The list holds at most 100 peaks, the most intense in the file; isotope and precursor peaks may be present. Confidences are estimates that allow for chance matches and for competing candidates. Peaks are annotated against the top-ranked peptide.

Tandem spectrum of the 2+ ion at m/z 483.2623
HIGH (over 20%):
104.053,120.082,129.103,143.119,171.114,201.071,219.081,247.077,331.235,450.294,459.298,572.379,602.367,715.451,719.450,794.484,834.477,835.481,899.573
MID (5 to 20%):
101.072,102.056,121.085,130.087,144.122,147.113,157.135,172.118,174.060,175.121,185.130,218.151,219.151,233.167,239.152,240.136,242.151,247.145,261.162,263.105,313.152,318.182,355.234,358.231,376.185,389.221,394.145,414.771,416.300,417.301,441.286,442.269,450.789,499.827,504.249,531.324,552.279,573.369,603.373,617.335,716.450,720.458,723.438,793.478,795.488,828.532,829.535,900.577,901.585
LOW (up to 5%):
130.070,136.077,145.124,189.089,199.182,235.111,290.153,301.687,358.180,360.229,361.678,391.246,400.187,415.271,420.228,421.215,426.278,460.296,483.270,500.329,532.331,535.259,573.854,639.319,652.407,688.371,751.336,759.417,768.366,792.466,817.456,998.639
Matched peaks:
147.113  y1 +K
218.151  y2 +A
331.235  y3 +L
459.298  y4 +Q
572.379  y5 +L
719.450  y6 +F
360.229  y6++
834.477  y7 +D
247.077  b2 +MD
394.145  b3 +F
129.103  y1-H2O
130.087  y1-NH3
441.286  y4-H2O
442.269  y4-NH3
817.456  y7-NH3
219.081  a2
157.135  internal LA-CO
185.130  internal LA
233.167  internal FL-CO
235.111  internal DF-CO
242.151  internal LQ
261.162  internal FL
263.105  internal DF
355.234  internal LQL
389.221  internal FLQ
504.249  internal DFLQ
101.072  imm. Q
104.053  imm. M
120.082  imm. F
121.085  imm. F isotope
720.458  y6 isotope
835.481  y7 isotope
Rank 1: MDFLQLAK
Assignment confidence: 0.99
Modified residues: none
Molecular formula: C44H72N10O12S
Theoretical neutral mass: 964.5052 Da
Cleavages seen: 7 of 7
Taxon: Acididesulfobacillus acetoxydans
Neutral mass: 964.510 Da
Another precursor seems to contribute: QKPTNSEFVALLADKLR [z=4] - y1 175.121, y3 416.300, y4 531.324, y5 602.367, y6 715.451, y7 828.532, y8 899.573, y9 998.639

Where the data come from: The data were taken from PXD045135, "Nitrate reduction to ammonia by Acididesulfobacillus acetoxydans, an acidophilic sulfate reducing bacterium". The sample derives from Acididesulfobacillus acetoxydans. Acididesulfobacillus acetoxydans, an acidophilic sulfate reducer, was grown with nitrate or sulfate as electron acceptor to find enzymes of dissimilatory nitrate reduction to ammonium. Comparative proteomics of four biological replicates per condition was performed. Proteolysis was carried out with trypsin. The mass spectrometer used was Orbitrap Exploris 480, with HCD as the fragmentation method.